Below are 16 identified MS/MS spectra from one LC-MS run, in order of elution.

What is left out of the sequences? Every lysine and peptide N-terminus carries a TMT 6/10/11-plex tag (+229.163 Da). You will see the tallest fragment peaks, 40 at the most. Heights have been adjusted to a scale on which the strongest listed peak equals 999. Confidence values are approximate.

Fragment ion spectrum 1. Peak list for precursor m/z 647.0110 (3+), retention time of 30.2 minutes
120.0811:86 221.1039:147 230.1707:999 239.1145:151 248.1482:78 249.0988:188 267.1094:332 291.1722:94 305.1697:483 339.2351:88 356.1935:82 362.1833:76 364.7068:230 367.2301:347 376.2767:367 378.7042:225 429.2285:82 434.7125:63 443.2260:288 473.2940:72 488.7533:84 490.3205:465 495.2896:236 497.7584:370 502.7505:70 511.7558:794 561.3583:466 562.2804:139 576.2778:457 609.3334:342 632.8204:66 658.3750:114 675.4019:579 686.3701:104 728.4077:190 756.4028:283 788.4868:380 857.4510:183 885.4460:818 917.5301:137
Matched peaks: 376.28 [y1] | 490.32 [y2] | 561.36 [y3] | 675.40 [y4] | 788.49 [y5] | 917.53 [y6] | 367.23 [b1] | 495.29 [b2] | 248.15 [b2^2] | 609.33 [b3] | 305.17 [b3^2] | 756.40 [b4] | 378.70 [b4^2] | 885.45 [b5] | 443.23 [b5^2] | 511.76 [b6^2] | 576.28 [b7^2] | 632.82 [b8^2] | 473.29 [y2-NH3] | 658.38 [y4-NH3] | 434.71 [b5-NH3^2] | 502.75 [b6-H2O^2] | 339.24 [a1] | 728.41 [a4] | 857.45 [a5] | 239.11 [int(EH-CO)] | 249.10 [int(EH-H2O)] | 267.11 [int(EH)] | 120.08 [F immonium] | 230.17 [intact tag]
Candidates: {"HQNFEHELNANK": "99%"}
Mods: only the fixed ones | Elemental formula: C79[13C]8H133N23[15N]2O25 | Precursor error: -0.1 ppm | Bonds covered: 11 of 11 | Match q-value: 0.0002 | Precursor neutral mass: 1938.011 Da

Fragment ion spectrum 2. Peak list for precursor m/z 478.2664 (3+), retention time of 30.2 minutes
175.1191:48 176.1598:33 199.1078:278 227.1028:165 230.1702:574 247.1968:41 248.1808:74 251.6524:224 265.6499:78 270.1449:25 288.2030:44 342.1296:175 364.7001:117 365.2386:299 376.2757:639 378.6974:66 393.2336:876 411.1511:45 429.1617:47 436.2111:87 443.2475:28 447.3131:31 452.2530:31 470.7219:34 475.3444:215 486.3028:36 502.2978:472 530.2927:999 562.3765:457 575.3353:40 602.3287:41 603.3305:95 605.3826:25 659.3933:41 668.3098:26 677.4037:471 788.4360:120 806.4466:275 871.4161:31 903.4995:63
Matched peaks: 376.28 [y1] | 475.34 [y2] | 562.38 [y3] | 677.40 [y4] | 806.45 [y5] | 903.50 [y6] | 452.25 [y6^2] | 393.23 [b1] | 530.29 [b2] | 265.65 [b2^2] | 378.70 [b4^2] | 871.42 [b5] | 436.21 [b5^2] | 659.39 [y4-H2O] | 788.44 [y5-H2O] | 443.25 [y6-H2O^2] | 470.72 [b6-H2O^2] | 365.24 [a1] | 502.30 [a2] | 199.11 [int(PE-CO)] | 227.10 [int(PE)] | 342.13 [int(PED)] | 429.16 [int(PEDS)] | 230.17 [intact tag]
Candidates: {"YHPEDSVK": "99%"}
Mods: only the fixed ones | Elemental formula: C59[13C]8H103N13[15N]2O19 | Precursor error: +0.7 ppm | Bonds covered: 7 of 7 | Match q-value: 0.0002 | Precursor neutral mass: 1431.777 Da

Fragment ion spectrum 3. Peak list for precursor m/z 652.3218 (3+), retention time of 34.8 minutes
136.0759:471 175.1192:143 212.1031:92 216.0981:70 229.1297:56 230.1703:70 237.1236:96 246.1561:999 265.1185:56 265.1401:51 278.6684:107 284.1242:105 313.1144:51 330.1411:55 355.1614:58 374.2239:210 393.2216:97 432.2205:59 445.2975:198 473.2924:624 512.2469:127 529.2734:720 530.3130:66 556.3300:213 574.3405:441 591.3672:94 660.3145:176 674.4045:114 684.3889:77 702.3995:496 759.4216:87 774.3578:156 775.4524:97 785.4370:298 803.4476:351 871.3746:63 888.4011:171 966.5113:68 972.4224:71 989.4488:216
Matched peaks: 175.12 [y1] | 246.16 [y2] | 432.22 [y4] | 529.27 [y5] | 265.14 [y5^2] | 660.31 [y6] | 774.36 [y7] | 888.40 [y8] | 989.45 [y9] | 374.22 [b2] | 473.29 [b3] | 574.34 [b4] | 702.40 [b5] | 803.45 [b6] | 966.51 [b7] | 229.13 [y2-NH3] | 512.25 [y5-NH3] | 871.37 [y8-NH3] | 972.42 [y9-NH3] | 556.33 [b4-H2O] | 684.39 [b5-H2O] | 785.44 [b6-H2O] | 445.30 [a3] | 674.40 [a5] | 775.45 [a6] | 216.10 [int(TN)] | 237.12 [int(TY-CO)] | 265.12 [int(TY)] | 284.12 [int(PAD)] | 330.14 [int(TNN)] | 355.16 [int(PADA)] | 136.08 [Y immonium] | 230.17 [intact tag]
Candidates: {"SGVTQTYTNNMPADAR": "99%"}
Mods: only the fixed ones | Elemental formula: C78[13C]4H132N23[15N]O29S | Precursor error: +0.9 ppm | Bonds covered: 13 of 15 | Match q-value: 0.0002 | Precursor neutral mass: 1953.944 Da

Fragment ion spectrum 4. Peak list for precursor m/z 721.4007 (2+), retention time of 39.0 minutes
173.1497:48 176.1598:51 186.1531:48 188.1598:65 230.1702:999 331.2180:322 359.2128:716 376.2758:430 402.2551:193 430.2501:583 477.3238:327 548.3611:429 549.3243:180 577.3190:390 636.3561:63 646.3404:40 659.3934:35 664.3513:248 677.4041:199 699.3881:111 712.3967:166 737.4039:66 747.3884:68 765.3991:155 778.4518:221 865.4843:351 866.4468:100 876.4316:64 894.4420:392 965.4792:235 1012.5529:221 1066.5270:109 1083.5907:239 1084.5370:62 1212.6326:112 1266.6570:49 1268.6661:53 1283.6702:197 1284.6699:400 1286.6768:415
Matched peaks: 376.28 [y1] | 477.32 [y2] | 548.36 [y3] | 677.40 [y4] | 778.45 [y5] | 865.48 [y6] | 1012.55 [y7] | 1083.59 [y8] | 359.21 [b1] | 430.25 [b2] | 577.32 [b3] | 664.35 [b4] | 765.40 [b5] | 894.44 [b6] | 965.48 [b7] | 1066.53 [b8] | 659.39 [y4-H2O] | 646.34 [b4-H2O] | 747.39 [b5-H2O] | 876.43 [b6-H2O] | 331.22 [a1] | 402.26 [a2] | 549.32 [a3] | 636.36 [a4] | 737.40 [a5] | 866.45 [a6] | 712.40 [p-H2O^2] | 230.17 [intact tag]
Candidates: {"EAFSTEATK": "99%"}
Mods: only the fixed ones | Elemental formula: C58[13C]8H106N12[15N]2O21 | Precursor error: +0.2 ppm | Bonds covered: 8 of 8 | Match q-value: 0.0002 | Precursor neutral mass: 1440.787 Da

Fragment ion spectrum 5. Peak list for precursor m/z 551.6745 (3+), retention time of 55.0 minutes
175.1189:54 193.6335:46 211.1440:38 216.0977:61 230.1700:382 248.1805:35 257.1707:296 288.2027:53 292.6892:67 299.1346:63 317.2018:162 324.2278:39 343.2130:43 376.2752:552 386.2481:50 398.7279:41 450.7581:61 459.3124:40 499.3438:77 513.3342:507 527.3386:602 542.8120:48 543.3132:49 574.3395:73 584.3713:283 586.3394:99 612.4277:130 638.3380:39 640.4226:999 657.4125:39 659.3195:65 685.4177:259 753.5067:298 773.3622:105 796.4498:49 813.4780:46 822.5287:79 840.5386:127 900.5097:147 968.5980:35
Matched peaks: 376.28 [y1] | 513.33 [y2] | 257.17 [y2^2] | 584.37 [y3] | 292.69 [y3^2] | 685.42 [y4] | 343.21 [y4^2] | 813.48 [y5] | 900.51 [y6] | 450.76 [y6^2] | 317.20 [b1] | 527.34 [b3] | 640.42 [b4] | 753.51 [b5] | 840.54 [b6] | 968.60 [b7] | 796.45 [y5-NH3] | 398.73 [y5-NH3^2] | 822.53 [b6-H2O] | 499.34 [a3] | 612.43 [a4] | 211.14 [int(PL)] | 216.10 [int(SQ)] | 324.23 [int(PLL)] | 230.17 [intact tag]
Candidates: {"SPLLISQTAHK": "99%"}
Mods: only the fixed ones | Elemental formula: C69[13C]8H131N17[15N]2O20 | Precursor error: -0.6 ppm | Bonds covered: 9 of 10 | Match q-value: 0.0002 | Precursor neutral mass: 1652.002 Da

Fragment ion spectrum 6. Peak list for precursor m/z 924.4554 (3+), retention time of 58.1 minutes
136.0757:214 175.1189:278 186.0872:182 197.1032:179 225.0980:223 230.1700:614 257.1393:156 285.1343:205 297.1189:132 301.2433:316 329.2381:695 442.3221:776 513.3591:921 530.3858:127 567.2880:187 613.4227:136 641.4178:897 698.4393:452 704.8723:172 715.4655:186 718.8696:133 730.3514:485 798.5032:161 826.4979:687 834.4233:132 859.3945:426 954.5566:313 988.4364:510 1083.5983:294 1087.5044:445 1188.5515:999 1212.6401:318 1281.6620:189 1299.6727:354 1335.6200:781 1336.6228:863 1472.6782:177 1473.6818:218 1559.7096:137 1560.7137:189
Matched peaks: 175.12 [y1] | 567.29 [y4] | 730.35 [y5] | 859.39 [y6] | 988.44 [y7] | 1087.50 [y8] | 1188.55 [y9] | 1335.62 [y10] | 1472.68 [y11] | 1559.71 [y12] | 329.24 [b1] | 442.32 [b2] | 513.36 [b3] | 641.42 [b4] | 698.44 [b5] | 826.50 [b6] | 954.56 [b7] | 1083.60 [b8] | 1212.64 [b9] | 1299.67 [b10] | 718.87 [b11^2] | 1281.66 [b10-H2O] | 301.24 [a1] | 613.42 [a4] | 798.50 [a6] | 186.09 [int(QG)] | 197.10 [int(SH-CO)] | 225.10 [int(SH)] | 257.14 [int(HF-CO)] | 285.13 [int(HF)] | 136.08 [Y immonium] | 230.17 [intact tag] | 1336.62 [y10 isotope] | 1473.68 [y11 isotope] | 1560.71 [y12 isotope]
Candidates: {"VIAQGQQEESHFTVEEYYQTR": "99%"}
Mods: only the fixed ones | Elemental formula: C119[13C]4H184N31[15N]O41 | Precursor error: +1.5 ppm | Bonds covered: 18 of 20 | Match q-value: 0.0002 | Precursor neutral mass: 2770.344 Da

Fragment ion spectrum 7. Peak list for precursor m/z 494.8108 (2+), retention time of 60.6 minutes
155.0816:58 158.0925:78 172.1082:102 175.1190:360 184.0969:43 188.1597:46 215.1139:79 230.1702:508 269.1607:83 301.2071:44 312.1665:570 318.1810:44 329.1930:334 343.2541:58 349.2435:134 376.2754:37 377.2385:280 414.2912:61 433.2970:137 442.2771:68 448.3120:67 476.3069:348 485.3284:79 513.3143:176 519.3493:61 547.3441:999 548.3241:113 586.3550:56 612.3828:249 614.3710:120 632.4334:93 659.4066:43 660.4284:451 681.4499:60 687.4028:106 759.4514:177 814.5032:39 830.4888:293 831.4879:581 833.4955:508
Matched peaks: 175.12 [y1] | 329.19 [y3] | 442.28 [y4] | 513.31 [y5] | 612.38 [y6] | 377.24 [b1] | 476.31 [b2] | 547.34 [b3] | 660.43 [b4] | 814.50 [b6] | 158.09 [y1-NH3] | 215.11 [y2-NH3] | 312.17 [y3-NH3] | 349.24 [a1] | 448.31 [a2] | 519.35 [a3] | 632.43 [a4] | 155.08 [int(PG)] | 230.17 [intact tag]
Candidates: {"FVAIPGR": "99%"}
Mods: only the fixed ones | Elemental formula: C44[13C]4H78N11[15N]O10 | Precursor error: +0.2 ppm | Bonds covered: 5 of 6 | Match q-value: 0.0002 | Precursor neutral mass: 987.607 Da

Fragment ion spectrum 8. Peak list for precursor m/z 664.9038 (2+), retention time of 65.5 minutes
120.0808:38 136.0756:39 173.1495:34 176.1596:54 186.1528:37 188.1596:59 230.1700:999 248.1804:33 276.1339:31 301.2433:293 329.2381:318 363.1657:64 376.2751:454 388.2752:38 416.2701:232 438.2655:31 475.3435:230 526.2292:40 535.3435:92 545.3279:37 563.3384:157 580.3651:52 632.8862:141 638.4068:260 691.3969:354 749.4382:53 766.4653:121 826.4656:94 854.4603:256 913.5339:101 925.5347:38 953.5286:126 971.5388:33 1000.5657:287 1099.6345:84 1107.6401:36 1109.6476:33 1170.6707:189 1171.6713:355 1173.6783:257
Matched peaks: 376.28 [y1] | 475.34 [y2] | 638.41 [y3] | 766.47 [y4] | 913.53 [y5] | 1000.57 [y6] | 329.24 [b1] | 416.27 [b2] | 563.34 [b3] | 691.40 [b4] | 854.46 [b5] | 953.53 [b6] | 749.44 [y4-NH3] | 545.33 [b3-H2O] | 301.24 [a1] | 388.28 [a2] | 535.34 [a3] | 826.47 [a5] | 925.53 [a6] | 276.13 [int(FQ)] | 363.17 [int(SFQ)] | 526.23 [int(SFQY)] | 120.08 [F immonium] | 136.08 [Y immonium] | 230.17 [intact tag]
Candidates: {"VSFQYVK": "99%"}
Mods: only the fixed ones | Elemental formula: C58[13C]8H103N11[15N]2O15 | Precursor error: +1.9 ppm | Bonds covered: 6 of 6 | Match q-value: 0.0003 | Precursor neutral mass: 1327.793 Da

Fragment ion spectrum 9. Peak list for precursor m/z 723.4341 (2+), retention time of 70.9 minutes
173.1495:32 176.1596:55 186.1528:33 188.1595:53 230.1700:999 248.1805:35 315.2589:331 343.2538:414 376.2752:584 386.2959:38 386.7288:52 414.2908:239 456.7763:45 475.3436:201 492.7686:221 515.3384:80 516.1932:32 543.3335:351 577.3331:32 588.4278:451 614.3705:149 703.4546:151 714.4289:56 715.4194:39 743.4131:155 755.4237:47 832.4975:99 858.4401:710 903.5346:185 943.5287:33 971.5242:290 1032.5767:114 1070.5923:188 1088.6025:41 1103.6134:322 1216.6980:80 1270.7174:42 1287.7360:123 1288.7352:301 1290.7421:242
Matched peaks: 376.28 [y1] | 475.34 [y2] | 588.43 [y3] | 703.45 [y4] | 832.50 [y5] | 903.53 [y6] | 1032.58 [y7] | 1103.61 [y8] | 343.25 [b1] | 414.29 [b2] | 543.33 [b3] | 614.37 [b4] | 743.41 [b5] | 858.44 [b6] | 971.52 [b7] | 1070.59 [b8] | 315.26 [a1] | 386.30 [a2] | 515.34 [a3] | 715.42 [a5] | 943.53 [a7] | 714.43 [p-H2O^2] | 230.17 [intact tag]
Candidates: {"IAEAEDLVK": "99%"}
Mods: only the fixed ones | Elemental formula: C59[13C]8H114N12[15N]2O20 | Precursor error: -0.4 ppm | Bonds covered: 8 of 8 | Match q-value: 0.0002 | Precursor neutral mass: 1444.854 Da

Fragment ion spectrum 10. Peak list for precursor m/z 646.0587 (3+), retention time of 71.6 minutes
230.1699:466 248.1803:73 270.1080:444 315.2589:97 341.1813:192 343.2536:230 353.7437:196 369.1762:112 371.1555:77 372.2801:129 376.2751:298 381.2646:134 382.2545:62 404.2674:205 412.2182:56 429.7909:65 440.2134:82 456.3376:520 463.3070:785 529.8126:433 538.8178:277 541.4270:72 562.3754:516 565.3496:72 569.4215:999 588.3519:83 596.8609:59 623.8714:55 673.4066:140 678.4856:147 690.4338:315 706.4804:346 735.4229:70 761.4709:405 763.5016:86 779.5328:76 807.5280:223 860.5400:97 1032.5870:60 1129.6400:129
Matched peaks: 376.28 [y1] | 463.31 [y2] | 562.38 [y3] | 690.43 [y4] | 761.47 [y5] | 860.54 [y6] | 1032.59 [y8] | 1129.64 [y9] | 343.25 [b1] | 456.34 [b2] | 569.42 [b3] | 706.48 [b4] | 353.74 [b4^2] | 807.53 [b5] | 404.27 [b5^2] | 538.82 [b8^2] | 588.35 [b9^2] | 623.87 [b10^2] | 673.41 [y4-NH3] | 529.81 [b8-H2O^2] | 315.26 [a1] | 541.43 [a3] | 678.49 [a4] | 779.53 [a5] | 270.11 [int(PGD)] | 369.18 [int(PGDV)] | 371.16 [int(TPGD)] | 440.21 [int(PGDVA)] | 230.17 [intact tag]
Candidates: {"ILLHTPGDVAQVSK": "99%"}
Mods: only the fixed ones | Elemental formula: C82[13C]8H152N20[15N]2O24 | Precursor error: -0.8 ppm | Bonds covered: 12 of 13 | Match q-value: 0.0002 | Precursor neutral mass: 1935.154 Da

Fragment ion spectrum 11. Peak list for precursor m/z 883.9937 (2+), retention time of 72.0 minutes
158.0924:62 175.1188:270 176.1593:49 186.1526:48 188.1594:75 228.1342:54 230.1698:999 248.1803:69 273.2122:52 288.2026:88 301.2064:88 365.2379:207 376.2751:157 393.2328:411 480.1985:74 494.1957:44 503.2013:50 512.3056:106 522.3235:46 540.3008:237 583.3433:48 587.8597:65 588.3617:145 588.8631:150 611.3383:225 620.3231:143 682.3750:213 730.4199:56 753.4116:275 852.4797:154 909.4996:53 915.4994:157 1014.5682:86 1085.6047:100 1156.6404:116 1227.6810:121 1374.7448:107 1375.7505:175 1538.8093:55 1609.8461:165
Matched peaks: 175.12 [y1] | 288.20 [y2] | 730.42 [y7] | 915.50 [y9] | 1014.57 [y10] | 1085.60 [y11] | 1156.64 [y12] | 1227.68 [y13] | 1374.74 [y14] | 393.23 [b1] | 540.30 [b2] | 611.34 [b3] | 682.38 [b4] | 753.41 [b5] | 852.48 [b6] | 909.50 [b7] | 158.09 [y1-NH3] | 365.24 [a1] | 512.31 [a2] | 583.34 [a3] | 228.13 [int(VQ)] | 230.17 [intact tag] | 1375.75 [y14 isotope]
Candidates: {"YFAAAVGQSGAVQIR": "99%"}
Mods: only the fixed ones | Elemental formula: C77[13C]4H128N21[15N]O22 | Precursor error: +2.9 ppm | Bonds covered: 10 of 14 | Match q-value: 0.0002 | Precursor neutral mass: 1765.973 Da

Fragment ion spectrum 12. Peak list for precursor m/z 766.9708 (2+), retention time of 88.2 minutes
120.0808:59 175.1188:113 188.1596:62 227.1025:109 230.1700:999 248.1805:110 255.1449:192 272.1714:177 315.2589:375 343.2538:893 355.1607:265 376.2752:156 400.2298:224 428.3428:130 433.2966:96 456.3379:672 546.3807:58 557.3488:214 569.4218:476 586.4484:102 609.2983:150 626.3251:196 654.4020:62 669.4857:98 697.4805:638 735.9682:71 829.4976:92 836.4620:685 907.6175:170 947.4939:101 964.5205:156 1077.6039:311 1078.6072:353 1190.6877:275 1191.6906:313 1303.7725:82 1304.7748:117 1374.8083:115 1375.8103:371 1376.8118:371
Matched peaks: 175.12 [y1] | 272.17 [y2] | 400.23 [y3] | 626.33 [y5] | 836.46 [y7] | 964.52 [y8] | 1077.60 [y9] | 1190.69 [y10] | 343.25 [b1] | 456.34 [b2] | 569.42 [b3] | 697.48 [b4] | 907.62 [b6] | 255.14 [y2-NH3] | 609.30 [y5-NH3] | 947.49 [y8-NH3] | 315.26 [a1] | 428.34 [a2] | 669.49 [a4] | 227.10 [int(PE)] | 355.16 [int(PEQ)] | 230.17 [intact tag] | 1078.61 [y9 isotope] | 1191.69 [y10 isotope]
Candidates: {"LILQPLPEQPR": "99%"}
Mods: only the fixed ones | Elemental formula: C68[13C]4H122N17[15N]O18 | Precursor error: -1.2 ppm | Bonds covered: 8 of 10 | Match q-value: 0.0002 | Precursor neutral mass: 1531.927 Da

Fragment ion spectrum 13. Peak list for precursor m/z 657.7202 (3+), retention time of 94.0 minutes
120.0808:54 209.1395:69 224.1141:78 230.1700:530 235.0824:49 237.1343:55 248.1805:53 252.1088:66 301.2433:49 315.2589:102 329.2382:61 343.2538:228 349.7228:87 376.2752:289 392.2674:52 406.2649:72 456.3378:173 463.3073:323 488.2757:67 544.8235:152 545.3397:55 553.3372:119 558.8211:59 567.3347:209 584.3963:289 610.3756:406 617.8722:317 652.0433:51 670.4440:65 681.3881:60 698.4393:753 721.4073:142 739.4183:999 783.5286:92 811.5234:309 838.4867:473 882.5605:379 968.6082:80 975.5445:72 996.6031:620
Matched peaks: 376.28 [y1] | 463.31 [y2] | 610.38 [y3] | 739.42 [y4] | 838.49 [y5] | 975.54 [y6] | 488.28 [y6^2] | 343.25 [b1] | 456.34 [b2] | 584.40 [b3] | 698.44 [b4] | 811.52 [b5] | 882.56 [b6] | 996.60 [b7] | 567.33 [b8^2] | 681.39 [b10^2] | 721.41 [y4-H2O] | 558.82 [b8-NH3^2] | 315.26 [a1] | 670.44 [a4] | 783.53 [a5] | 968.61 [a7] | 652.04 [p-NH3^3] | 209.14 [int(HV-CO)] | 224.11 [int(NH-CO)] | 237.13 [int(HV)] | 252.11 [int(NH)] | 120.08 [F immonium] | 230.17 [intact tag]
Candidates: {"ILQNIANHVEFSK": "99%"}
Mods: only the fixed ones | Elemental formula: C84[13C]8H149N21[15N]2O24 | Precursor error: +1.7 ppm | Bonds covered: 12 of 12 | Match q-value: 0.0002 | Precursor neutral mass: 1970.139 Da

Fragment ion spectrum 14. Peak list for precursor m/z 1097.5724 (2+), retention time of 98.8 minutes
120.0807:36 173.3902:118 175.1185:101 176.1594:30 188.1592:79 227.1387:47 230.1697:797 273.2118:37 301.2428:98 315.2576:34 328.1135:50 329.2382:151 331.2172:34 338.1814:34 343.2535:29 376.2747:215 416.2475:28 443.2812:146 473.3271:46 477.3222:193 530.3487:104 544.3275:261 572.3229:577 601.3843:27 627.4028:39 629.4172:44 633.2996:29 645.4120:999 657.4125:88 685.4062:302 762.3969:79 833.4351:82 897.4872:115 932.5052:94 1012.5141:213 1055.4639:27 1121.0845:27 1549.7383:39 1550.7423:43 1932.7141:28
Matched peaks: 376.27 [y1] | 477.32 [y2] | 645.41 [y4] | 329.24 [b1] | 443.28 [b2] | 572.32 [b3] | 685.41 [b4] | 897.49 [b6] | 1012.51 [b7] | 1549.74 [b11] | 530.35 [y3-H2O] | 627.40 [y4-H2O] | 301.24 [a1] | 544.33 [a3] | 657.41 [a4] | 328.11 [int(PDD)] | 120.08 [F immonium] | 230.17 [intact tag] | 1550.74 [b11 isotope]
Candidates: {"VNELPDDFQFDPATK": "99%"}
Mods: only the fixed ones | Elemental formula: C94[13C]8H154N20[15N]2O31 | Precursor error: -2.6 ppm | Bonds covered: 9 of 14 | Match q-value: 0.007 | Precursor neutral mass: 2193.130 Da

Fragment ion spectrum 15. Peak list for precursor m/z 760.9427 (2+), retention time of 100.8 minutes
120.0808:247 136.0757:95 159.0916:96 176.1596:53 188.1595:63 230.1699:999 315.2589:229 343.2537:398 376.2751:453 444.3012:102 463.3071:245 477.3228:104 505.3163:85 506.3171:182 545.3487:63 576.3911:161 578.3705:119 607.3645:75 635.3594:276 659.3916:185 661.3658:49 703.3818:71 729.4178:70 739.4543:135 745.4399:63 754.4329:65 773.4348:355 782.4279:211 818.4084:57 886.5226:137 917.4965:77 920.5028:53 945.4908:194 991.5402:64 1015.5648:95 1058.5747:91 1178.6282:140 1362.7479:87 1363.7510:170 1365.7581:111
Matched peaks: 376.28 [y1] | 463.31 [y2] | 576.39 [y3] | 739.45 [y4] | 886.52 [y5] | 1015.56 [y6] | 1178.63 [y7] | 343.25 [b1] | 506.32 [b2] | 635.36 [b3] | 782.43 [b4] | 945.49 [b5] | 1058.57 [b6] | 315.26 [a1] | 607.36 [a3] | 754.43 [a4] | 917.50 [a5] | 120.08 [F immonium] | 136.08 [Y immonium] | 230.17 [intact tag]
Candidates: {"LYEFYLSK": "99%"}
Mods: only the fixed ones | Elemental formula: C69[13C]8H115N11[15N]2O18 | Precursor error: +1.1 ppm | Bonds covered: 7 of 7 | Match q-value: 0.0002 | Precursor neutral mass: 1519.871 Da

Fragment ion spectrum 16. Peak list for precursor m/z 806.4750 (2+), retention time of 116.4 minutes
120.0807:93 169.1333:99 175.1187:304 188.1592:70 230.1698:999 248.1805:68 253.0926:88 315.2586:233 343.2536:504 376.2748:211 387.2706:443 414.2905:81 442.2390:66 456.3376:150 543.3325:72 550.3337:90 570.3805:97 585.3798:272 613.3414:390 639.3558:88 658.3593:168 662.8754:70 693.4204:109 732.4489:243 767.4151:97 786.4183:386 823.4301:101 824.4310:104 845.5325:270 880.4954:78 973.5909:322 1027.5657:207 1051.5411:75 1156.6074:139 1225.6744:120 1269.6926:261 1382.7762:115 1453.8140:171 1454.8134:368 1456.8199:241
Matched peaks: 175.12 [y1] | 387.27 [y3] | 639.36 [y5] | 767.42 [y6] | 880.50 [y7] | 1027.57 [y8] | 1156.61 [y9] | 1269.69 [y10] | 343.25 [b1] | 456.34 [b2] | 585.38 [b3] | 732.45 [b4] | 845.53 [b5] | 973.59 [b6] | 1225.67 [b8] | 613.34 [b8^2] | 662.88 [b9^2] | 315.26 [a1] | 253.09 [int(HD)] | 120.08 [F immonium] | 230.17 [intact tag]
Candidates: {"LLEFLQHDVIR": "99%"}
Mods: only the fixed ones | Elemental formula: C72[13C]4H123N18[15N]O19 | Precursor error: +0.5 ppm | Bonds covered: 9 of 10 | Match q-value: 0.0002 | Precursor neutral mass: 1610.935 Da

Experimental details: The sample comes from Drosophila melanogaster. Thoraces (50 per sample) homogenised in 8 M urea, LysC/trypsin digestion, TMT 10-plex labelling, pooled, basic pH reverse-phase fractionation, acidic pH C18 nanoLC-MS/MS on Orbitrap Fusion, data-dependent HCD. Sample conditions: run type: fraction series; strain: w1118; material: thorax (skeletal muscle), male; mixed conditions: age 1 week and 8 weeks; fraction: 10. Digestion of the proteins employed trypsin. Acquisition: HCD on Orbitrap Fusion.